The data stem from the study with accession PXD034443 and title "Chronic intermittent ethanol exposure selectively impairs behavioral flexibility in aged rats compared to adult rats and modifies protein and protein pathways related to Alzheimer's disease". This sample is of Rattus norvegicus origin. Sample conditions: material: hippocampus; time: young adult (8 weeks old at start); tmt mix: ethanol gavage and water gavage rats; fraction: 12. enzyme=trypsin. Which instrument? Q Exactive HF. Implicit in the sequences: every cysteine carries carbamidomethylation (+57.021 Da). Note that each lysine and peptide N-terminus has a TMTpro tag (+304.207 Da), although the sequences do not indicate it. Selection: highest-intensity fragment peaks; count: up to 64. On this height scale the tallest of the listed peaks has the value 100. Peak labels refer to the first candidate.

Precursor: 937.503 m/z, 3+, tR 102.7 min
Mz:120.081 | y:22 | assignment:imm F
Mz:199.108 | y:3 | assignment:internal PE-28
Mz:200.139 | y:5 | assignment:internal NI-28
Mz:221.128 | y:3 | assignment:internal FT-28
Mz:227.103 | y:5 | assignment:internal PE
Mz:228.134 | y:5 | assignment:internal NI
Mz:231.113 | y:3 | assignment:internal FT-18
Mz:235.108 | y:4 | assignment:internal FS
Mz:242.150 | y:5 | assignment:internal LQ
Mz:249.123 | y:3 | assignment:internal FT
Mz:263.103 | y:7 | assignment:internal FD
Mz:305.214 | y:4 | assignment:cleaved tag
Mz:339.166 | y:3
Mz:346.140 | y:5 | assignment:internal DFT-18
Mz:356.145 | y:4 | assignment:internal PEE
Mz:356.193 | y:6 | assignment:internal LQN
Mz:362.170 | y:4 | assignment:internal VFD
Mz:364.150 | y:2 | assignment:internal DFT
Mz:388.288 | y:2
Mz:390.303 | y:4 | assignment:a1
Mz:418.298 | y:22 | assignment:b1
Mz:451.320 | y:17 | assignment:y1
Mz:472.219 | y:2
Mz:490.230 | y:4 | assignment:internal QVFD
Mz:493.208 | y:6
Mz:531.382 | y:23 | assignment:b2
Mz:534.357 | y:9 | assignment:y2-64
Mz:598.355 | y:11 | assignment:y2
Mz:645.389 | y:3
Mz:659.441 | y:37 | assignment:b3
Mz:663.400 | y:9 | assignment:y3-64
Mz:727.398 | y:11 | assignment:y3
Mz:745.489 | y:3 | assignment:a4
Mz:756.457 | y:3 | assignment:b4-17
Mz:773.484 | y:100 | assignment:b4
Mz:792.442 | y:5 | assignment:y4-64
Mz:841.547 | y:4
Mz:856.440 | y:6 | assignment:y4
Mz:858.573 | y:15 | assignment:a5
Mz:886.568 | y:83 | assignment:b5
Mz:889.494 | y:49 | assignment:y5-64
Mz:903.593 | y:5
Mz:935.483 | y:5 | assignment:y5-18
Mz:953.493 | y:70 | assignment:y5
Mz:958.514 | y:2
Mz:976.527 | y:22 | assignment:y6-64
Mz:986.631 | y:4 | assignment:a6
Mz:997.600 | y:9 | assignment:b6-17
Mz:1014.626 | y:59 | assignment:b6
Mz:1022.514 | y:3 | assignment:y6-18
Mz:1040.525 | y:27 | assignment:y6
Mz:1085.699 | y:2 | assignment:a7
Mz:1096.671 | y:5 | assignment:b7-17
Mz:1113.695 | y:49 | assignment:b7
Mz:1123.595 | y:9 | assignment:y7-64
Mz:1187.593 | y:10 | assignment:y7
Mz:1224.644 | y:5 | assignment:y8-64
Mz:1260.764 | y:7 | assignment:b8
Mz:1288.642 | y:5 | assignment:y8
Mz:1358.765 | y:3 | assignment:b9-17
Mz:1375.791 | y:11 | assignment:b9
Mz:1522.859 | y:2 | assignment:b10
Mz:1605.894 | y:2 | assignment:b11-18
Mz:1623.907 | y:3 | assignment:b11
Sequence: ILQNIQVFDFTFSPEEM[Oxidation]K
Posterior probability: 0.99
Lower-ranked matches: none found
Modified residues: oxidation on M17; Calculated mass: 2809.4857 Da; Explained intensity: 97%; Bonds covered: 17 of 17; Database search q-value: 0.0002; Protein match: Aldo-keto reductase family 1 member A1 (Akr1a1, P51635); Location: 270-287; Observed mass: 2809.487 Da; Residues the ladder does not order: none